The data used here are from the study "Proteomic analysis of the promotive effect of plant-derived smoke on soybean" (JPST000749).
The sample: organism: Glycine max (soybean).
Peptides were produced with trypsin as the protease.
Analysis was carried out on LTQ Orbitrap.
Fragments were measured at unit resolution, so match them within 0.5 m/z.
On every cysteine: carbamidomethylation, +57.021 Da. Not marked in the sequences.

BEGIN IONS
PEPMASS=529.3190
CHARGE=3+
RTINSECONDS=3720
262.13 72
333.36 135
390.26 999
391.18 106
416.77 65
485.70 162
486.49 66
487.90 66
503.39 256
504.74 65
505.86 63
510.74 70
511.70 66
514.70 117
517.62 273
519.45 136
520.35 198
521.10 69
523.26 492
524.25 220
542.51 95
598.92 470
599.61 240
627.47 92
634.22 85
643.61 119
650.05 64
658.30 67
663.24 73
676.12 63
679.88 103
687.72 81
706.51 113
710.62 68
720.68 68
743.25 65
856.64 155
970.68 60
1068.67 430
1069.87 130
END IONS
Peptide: VKPGQLYALILGASR
Match confidence: 99%
Molecular formula: C73H124N20O19 | Theoretical neutral mass: 1584.9352 Da | Share of listed intensity explained: 51% | Order not fixed by the main ion series: V1-K2, P3-L9
Explained peaks:
  262.13 y2
  333.36 y3
  390.26 y4
  391.18 y4 isotope
  485.70 b9++
  503.39 y5
  523.26 precursor-H2O+++
  542.51 b10++
  598.92 b11++
  627.47 b12++
  663.24 b13++
  679.88 y13++
  706.51 b14++
  970.68 b9